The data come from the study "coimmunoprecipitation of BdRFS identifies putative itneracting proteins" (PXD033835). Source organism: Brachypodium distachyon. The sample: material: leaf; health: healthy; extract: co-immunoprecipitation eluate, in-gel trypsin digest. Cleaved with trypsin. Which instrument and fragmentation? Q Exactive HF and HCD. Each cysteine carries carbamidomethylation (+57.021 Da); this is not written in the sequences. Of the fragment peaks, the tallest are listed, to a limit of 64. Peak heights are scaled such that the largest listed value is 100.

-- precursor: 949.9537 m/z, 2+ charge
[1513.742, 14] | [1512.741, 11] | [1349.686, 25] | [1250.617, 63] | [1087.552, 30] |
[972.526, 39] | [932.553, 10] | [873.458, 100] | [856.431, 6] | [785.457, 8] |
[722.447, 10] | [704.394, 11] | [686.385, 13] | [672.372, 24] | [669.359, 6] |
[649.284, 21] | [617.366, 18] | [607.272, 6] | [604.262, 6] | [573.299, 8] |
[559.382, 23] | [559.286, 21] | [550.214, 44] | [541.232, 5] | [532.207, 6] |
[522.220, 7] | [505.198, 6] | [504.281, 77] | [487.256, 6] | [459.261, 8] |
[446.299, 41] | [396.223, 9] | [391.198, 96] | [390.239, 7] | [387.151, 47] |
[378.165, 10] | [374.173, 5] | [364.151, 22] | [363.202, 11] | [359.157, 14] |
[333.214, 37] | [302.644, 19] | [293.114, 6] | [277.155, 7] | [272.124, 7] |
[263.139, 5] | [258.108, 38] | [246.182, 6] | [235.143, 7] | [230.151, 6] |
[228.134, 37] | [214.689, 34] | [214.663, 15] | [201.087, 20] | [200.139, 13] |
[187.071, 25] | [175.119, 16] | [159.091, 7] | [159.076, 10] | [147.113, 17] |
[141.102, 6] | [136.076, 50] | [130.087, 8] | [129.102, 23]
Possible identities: {"DAAEYVYDVPGTWKER": "very high"}
Modified residues: none
Elemental formula: C86H123N21O28
Error: +4.3 ppm
Share of listed intensity explained: 50%
Bonds covered: 9 of 15
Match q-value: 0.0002
Species: Brachypodium distachyon
Assigned peaks: 873.458 (y7) | 1250.617 (y10) | 136.076 (immonium Y) | 387.151 (b4) | 550.214 (b5) | 972.526 (y8) | 258.108 (b3) | 1087.552 (y9) | 187.071 (b2) | 1349.686 (y11) | 364.151 (int(AEY)) | 649.284 (b6) | 201.087 (int(AE)) | 175.119 (y1) | 1513.742 (y12 13C) | 359.157 (a4) | 1512.741 (y12) | 378.165 (int(VYD)) | 159.076 (a2) | 522.220 (a5) | 235.143 (int(YV-CO)) | 159.091 (immonium W) | 272.124 (int(AAE)) | 856.431 (y7-NH3) | 532.207 (b5-H2O) | 293.114 (int(EY)) | 263.139 (int(YV)) | 541.232 (int(YVYD))